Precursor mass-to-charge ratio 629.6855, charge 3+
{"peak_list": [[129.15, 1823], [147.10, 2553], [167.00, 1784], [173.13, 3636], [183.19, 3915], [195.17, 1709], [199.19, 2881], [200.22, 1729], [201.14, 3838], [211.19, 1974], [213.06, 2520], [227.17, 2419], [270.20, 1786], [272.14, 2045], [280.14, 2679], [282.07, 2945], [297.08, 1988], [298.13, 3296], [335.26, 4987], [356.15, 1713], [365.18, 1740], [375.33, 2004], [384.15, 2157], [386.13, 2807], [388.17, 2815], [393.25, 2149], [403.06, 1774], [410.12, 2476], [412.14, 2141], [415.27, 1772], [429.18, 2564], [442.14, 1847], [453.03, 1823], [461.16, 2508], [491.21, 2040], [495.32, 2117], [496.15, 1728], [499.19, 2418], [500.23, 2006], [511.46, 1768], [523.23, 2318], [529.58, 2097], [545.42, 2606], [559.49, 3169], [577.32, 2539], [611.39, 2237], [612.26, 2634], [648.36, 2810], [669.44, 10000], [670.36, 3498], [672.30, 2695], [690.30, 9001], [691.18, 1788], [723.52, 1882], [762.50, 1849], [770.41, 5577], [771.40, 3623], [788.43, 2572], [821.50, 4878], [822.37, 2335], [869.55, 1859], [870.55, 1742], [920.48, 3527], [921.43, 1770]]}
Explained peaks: y1 +K at 147.10 | y3 +QI at 388.17 | y6 +PLA at 669.44 | y6++ at 335.26 | y7 +T at 770.41 | y8 +V at 869.55 | b4 at 491.21 | b7 +PSL at 788.43 | b10++ +MVV at 559.49 | b2-H3PO4 at 183.19 | b3-H3PO4 at 280.14 | b4-H3PO4 at 393.25 | b6-H3PO4 at 577.32 | b9-H3PO4 at 920.48 | y6 13C at 670.36 | y7 13C at 771.40 | b9-H3PO4 13C at 921.43
Interpretation: LS[Phospho]PLPSLMVVTPLAQIK
Probability: 65%
Alternatives: LSPLPS[Phospho]LMVVTPLAQIK 35%
The fragments leave the site open.
Protein: BCAS3 microtubule associated cell migration factor (Bcas3, Q8CCN5); Protein positions: 517-533

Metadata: Sample species: Mus musculus. MS used: Orbitrap Fusion Lumos. Fragment tolerance: 0.5 m/z.